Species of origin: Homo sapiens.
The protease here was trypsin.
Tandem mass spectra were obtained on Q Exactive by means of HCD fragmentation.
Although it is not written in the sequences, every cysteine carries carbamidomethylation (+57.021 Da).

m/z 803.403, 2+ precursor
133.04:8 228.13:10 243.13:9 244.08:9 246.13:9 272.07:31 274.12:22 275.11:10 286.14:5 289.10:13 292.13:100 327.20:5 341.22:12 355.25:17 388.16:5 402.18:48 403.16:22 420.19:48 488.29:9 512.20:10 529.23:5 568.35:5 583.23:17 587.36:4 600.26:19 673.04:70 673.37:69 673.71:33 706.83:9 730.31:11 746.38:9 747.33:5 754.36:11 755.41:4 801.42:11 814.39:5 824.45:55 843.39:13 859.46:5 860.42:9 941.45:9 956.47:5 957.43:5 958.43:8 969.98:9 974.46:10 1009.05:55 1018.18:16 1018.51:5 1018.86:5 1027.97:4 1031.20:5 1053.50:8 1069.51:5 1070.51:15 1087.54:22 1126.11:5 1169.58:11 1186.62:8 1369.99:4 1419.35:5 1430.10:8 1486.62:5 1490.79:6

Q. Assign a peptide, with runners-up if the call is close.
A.
1) GDLENAFLNLVQCI	very strong, 99%

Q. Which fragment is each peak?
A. 133.04 immonium C(cam), 274.12 y2-H2O, 286.14 b3, 292.13 y2, 327.20 internal-NLV, 341.22 internal-LNL, 388.16 internal-VQC, 402.18 y3-H2O, 403.16 y3-NH3, 420.19 y3, 488.29 internal-FLNL, 512.20 b5-NH3, 529.23 b5, 583.23 b6-NH3, 600.26 b6, 730.31 b7-NH3, 746.38 y6, 747.33 b7, 843.39 b8-NH3, 859.46 y7, 860.42 b8, 957.43 b9-NH3, 974.46 b9, 1070.51 b10-NH3, 1087.54 b10, 1169.58 b11-NH3, 1186.62 b11